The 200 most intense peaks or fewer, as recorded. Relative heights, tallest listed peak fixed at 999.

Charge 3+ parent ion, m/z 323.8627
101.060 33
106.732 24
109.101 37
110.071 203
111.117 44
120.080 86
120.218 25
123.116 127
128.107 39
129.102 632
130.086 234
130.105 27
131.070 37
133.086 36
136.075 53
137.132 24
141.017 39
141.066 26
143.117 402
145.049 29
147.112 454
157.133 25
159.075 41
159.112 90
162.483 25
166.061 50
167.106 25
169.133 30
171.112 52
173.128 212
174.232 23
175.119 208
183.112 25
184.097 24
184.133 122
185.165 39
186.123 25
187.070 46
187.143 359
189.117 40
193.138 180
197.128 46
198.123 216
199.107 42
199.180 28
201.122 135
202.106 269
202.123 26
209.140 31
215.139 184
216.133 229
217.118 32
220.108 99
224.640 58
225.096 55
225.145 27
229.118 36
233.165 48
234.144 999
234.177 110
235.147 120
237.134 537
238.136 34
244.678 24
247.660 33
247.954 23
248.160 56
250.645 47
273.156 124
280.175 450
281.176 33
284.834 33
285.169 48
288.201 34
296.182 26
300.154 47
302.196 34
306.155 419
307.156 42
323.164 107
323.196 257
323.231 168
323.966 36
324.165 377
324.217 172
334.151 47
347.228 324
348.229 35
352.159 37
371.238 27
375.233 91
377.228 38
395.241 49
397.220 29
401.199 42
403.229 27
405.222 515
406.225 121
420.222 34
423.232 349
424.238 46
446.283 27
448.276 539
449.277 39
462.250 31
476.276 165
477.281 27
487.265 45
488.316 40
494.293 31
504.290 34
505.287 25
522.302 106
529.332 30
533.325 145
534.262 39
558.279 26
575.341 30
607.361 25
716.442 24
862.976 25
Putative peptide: VHSVVTLSK
Estimated confidence: 99%
PTMs: none
Elemental formula: C43H76N12O13
Precursor mass error: +0.8 ppm
Taxon: Dictyostelium discoideum
Neutral mass: 968.566 Da
Order not shown by the fragments: V1-H2, S3-V4
Explained peaks: 234.144: y2, 129.102: y1-H2O, 448.276: y4, 237.134: b2, 405.222: b4-H2O, 147.112: y1, 306.155: b3-H2O, 324.165: int HSV, 187.143: int TL-CO, 423.232: b4, 347.228: y3, 130.086: y1-NH3, 216.133: y2-H2O, 173.128: int VT-CO, 110.071: imm(H), 215.139: int TL, 201.122: int VT, 406.225: b4-H2O 13C, 235.147: y2 13C, 522.302: b5, 224.640: y4++, 225.096: int HS, 395.241: a4, 424.238: b4 13C, 197.128: int TL-H2O, 307.156: b3-H2O 13C, 449.277: y4 13C, 348.229: y3 13C, 238.136: b2 13C, 504.290: b5-H2O, 217.118: y2-NH3, 209.140: a2, 529.332: y5-H2O, 130.105: y1-H2O 13C, 403.229: b8-H2O++, 183.112: int VT-H2O

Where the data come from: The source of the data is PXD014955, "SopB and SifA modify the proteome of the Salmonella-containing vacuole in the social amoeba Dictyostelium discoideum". The study's record names Dictyostelium discoideum and Salmonella enterica subsp. enterica serovar Typhimurium str. 14028S. Conditions of this sample: fraction: gel slice 1. Enzyme: trypsin. Instrument and fragmentation method: Q Exactive, HCD.